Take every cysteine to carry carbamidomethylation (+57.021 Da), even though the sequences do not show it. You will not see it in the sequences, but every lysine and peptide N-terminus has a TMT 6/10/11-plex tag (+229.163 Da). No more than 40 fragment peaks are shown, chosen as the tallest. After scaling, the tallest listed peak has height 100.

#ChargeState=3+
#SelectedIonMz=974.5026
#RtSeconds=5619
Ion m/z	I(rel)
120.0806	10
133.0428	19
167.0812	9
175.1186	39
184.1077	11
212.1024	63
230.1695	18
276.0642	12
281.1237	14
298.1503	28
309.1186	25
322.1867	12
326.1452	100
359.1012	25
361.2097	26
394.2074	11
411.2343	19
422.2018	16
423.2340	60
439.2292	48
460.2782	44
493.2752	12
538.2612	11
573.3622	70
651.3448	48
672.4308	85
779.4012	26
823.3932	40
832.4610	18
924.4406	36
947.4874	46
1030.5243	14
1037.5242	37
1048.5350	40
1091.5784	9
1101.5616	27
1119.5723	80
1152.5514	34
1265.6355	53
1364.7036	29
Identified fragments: 175.1186 [y1]; 322.1867 [y2]; 423.2340 [y3]; 538.2612 [y4]; 651.3448 [y5]; 823.3932 [y7]; 924.4406 [y8]; 1037.5242 [y9]; 1152.5514 [y10]; 1265.6355 [y11]; 1364.7036 [y12]; 361.2097 [b1]; 460.2782 [b2]; 573.3622 [b3]; 672.4308 [b4]; 832.4610 [b5]; 947.4874 [b6]; 1048.5350 [b7]; 1119.5723 [b8]; 1030.5243 [b7-H2O]; 1101.5616 [b8-H2O]; 1091.5784 [a8]; 184.1077 [int(PN-CO)]; 212.1024 [int(PN)]; 276.0642 [int(CD)]; 326.1452 [int(PNN)]; 439.2292 [int(PNNL)]; 120.0806 [Imm-F]; 133.0428 [Imm-C(cam)]; 230.1695 [intact tag]
Leading candidate: MVLVCDTAPNNLVLDLTGDLDTFR
Confidence: near certain
Chemical formula: C124[13C]4H210N31[15N]O41S2
Calculated monoisotopic mass: 2920.4877 Da
Intensity explained: 86%
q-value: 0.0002
From protein: Rho GDP-dissociation inhibitor 1 (ARHGDIA, A0A669ESU4)
Location: 76-99
Measured neutral mass: 2920.486 Da
Order not shown by the fragments: P9-L12, G18-D19

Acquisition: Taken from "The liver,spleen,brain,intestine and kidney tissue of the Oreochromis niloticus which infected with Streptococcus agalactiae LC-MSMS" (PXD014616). Organism: Oreochromis niloticus niloticus. The proteins underwent trypsin digestion. MS2 spectra: HCD, acquired on Q Exactive.